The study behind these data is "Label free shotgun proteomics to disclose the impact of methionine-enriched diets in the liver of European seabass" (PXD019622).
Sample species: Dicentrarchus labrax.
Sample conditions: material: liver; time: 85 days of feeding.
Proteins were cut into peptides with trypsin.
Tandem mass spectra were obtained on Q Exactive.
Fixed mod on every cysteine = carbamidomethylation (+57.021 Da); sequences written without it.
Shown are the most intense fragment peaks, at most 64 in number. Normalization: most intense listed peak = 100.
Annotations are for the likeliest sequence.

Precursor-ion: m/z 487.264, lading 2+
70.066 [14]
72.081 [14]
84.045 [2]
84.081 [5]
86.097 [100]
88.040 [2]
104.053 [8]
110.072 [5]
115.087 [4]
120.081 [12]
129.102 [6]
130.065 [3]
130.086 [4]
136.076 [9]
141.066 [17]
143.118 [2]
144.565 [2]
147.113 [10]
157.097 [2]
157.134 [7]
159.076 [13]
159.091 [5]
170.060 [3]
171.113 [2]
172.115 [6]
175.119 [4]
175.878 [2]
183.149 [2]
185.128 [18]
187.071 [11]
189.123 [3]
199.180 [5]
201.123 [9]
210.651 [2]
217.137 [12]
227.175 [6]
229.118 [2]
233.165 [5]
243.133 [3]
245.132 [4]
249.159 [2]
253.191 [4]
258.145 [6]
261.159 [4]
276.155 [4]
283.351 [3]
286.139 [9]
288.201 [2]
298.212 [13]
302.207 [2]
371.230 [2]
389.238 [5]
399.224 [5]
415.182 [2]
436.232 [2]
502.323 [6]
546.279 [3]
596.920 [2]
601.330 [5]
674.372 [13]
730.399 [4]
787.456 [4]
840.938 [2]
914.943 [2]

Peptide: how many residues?
It has 9 residues.

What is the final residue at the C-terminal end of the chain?
K, that is, lysine.

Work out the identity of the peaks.
147.11 [y1 +K] | 276.16 [y2 +E] | 389.24 [y3 +L] | 502.32 [y4 +L] | 674.37 [y6 +GD] | 787.46 [y7 +L] | 187.07 [b2 +AD] | 129.10 [y1-H2O] | 130.09 [y1-NH3] | 258.15 [y2-H2O] | 371.23 [y3-H2O] | 159.08 [a2] | 286.14 [int DLG] | 399.22 [int LGDL] | 84.05 [immonium E-H2O] | 84.08 [immonium K-NH3] | 86.10 [immonium L/I] | 88.04 [immonium D]

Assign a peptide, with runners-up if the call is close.
* ADLGDLLEK (confident)

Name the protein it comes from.
Protein O-glucosyltransferase 2 (poglut2, A0A8P4KR68), residues 415 to 423.

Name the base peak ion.
Ion immonium L/I is the peak at m/z 86.097: the immonium ion of leucine or isoleucine.

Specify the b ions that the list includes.
b2.

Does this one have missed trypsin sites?
It has none.